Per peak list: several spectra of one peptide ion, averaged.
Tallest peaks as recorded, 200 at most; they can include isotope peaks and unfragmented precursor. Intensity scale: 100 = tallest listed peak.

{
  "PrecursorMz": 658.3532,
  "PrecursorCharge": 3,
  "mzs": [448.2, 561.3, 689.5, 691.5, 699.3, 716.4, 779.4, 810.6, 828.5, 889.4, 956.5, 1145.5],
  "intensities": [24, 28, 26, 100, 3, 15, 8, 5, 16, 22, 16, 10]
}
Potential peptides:
- KAAFPLSLQQEAQIADSR (0.90)
Monoisotopic mass: 1972.0378 Da
Backbone bonds with an ion: 6 of 17
Source protein: Phospho-2-dehydro-3-deoxyheptonate aldolase, Tyr-sensitive (aroF, P00888)
Protein positions: 24-41
Protein's organism: Escherichia coli
Assigned peaks: 448.2 (y4), 561.3 (y5), 689.5 (y6), 889.4 (y8), 1145.5 (y10), 828.5 (b8), 956.5 (b9), 810.6 (b8-H2O)

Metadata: The analysed material came from Escherichia coli. Precursors were fragmented using HCD. Low-resolution MS/MS; allow 0.5 m/z on fragment masses.